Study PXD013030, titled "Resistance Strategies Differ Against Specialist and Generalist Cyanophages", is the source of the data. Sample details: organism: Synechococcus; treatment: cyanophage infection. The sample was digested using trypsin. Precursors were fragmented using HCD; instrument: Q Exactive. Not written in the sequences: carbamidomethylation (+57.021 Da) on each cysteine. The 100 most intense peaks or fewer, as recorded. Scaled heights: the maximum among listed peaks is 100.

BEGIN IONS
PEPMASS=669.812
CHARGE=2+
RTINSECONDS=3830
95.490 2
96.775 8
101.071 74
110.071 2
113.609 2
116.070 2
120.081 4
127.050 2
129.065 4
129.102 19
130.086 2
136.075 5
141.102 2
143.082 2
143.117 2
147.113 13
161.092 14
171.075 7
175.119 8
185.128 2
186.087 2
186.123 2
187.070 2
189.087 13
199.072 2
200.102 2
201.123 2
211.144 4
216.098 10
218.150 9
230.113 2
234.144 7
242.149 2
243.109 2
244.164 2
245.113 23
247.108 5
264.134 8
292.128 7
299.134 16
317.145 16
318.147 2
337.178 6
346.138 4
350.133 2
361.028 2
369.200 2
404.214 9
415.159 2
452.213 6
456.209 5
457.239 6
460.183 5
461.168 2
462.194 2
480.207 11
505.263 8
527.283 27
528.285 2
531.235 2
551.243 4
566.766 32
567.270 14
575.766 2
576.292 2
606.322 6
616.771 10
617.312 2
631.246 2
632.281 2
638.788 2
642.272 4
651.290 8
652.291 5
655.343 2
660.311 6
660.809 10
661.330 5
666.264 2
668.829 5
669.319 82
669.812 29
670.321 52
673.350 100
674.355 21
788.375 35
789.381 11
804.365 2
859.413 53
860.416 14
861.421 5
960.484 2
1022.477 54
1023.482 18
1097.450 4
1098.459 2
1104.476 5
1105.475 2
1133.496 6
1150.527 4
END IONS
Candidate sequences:
1. TSQYADPATGEAK: high
Chemical formula: C56H87N15O23
Intensity explained: 66%
Backbone bonds with an ion: 10 of 12
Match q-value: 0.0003
Termini: one end was not made by the enzyme
Order not fixed by the main ion series: T1-S2, G10-E11
Assignments:
673.350,y7
101.071,immonium Q
1022.477,y10
859.413,y9
788.375,y8
566.766,y11-H2O²⁺
669.812,parent²⁺
674.355,y7 13C
129.102,y1-H2O
1023.482,y10 13C
317.145,b3
299.134,b3-H2O
860.416,y9 13C
567.270,y11-H2O²⁺ 13C
161.092,a2
147.113,y1
189.087,b2
480.207,b4
789.381,y8 13C
216.098,internal SQ
660.809,parent-H2O²⁺
404.214,y4
218.150,y2
505.263,y5
264.134,internal QY-CO
171.075,b2-H2O
292.128,internal QY
452.213,a4
1133.496,y11-NH3
337.178,y7²⁺
136.075,immonium Y
456.209,internal PATGE
861.421,y9 13C2
551.243,b5
1150.527,y11
575.766,y11²⁺
201.123,y2-NH3
462.194,b4-H2O
318.147,b3 13C
130.086,y1-NH3
230.113,internal ATG
576.292,y6
187.070,internal AD
350.133,internal YAD
666.264,b6
655.343,y7-H2O